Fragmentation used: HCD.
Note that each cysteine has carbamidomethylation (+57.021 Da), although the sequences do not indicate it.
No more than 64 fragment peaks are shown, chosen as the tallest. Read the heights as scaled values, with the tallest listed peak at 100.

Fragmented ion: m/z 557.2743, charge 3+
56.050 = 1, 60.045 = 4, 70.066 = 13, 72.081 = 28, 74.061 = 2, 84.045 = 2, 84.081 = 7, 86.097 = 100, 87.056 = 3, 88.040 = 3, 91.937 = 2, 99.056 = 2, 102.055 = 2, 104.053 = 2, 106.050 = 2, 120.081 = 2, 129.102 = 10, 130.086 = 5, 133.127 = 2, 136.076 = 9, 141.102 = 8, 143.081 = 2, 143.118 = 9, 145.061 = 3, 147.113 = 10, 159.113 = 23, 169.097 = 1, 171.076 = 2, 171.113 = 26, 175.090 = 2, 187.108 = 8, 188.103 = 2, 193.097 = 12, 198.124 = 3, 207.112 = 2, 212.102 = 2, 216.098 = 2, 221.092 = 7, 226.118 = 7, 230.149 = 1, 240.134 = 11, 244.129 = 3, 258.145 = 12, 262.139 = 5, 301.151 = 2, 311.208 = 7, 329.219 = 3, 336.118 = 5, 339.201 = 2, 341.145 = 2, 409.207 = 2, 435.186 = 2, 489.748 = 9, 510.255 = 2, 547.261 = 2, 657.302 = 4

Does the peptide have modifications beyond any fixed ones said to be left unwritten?
None.

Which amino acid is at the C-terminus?
That is lysine (K).

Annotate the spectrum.
147.113 is y1, 74.061 is y1++, 262.139 is y2, 409.207 is y3, 510.255 is y4, 489.748 is y8++, 547.261 is y9++, 657.302 is y11++, 171.113 is b2, 258.145 is b3, 129.102 is y1-H2O, 130.086 is y1-NH3, 244.129 is y2-H2O, 240.134 is b3-H2O, 339.201 is b4-H2O, 143.118 is a2, 230.149 is a3, 145.061 is internal GS, 159.113 is internal SV-CO, 169.097 is internal SV-H2O, 187.108 is internal SV, 193.097 is internal GY-CO, 212.102 is internal PN, 221.092 is internal GY, 301.151 is internal GSVG, 336.118 is internal GYD, 341.145 is internal PNE, 435.186 is internal VGYD, 60.045 is immonium S, 70.066 is immonium P, 72.081 is immonium V, 84.045 is immonium E-H2O, 84.081 is immonium K-NH3, 86.097 is immonium L/I, 87.056 is immonium N, 88.040 is immonium D, 102.055 is immonium E, 120.081 is immonium F, 136.076 is immonium Y

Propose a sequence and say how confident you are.
LGSVGYDPNEKTFDK
Confidence: near certain, 99%

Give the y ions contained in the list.
y1, y2, y3, y4, y8, y9 and y11.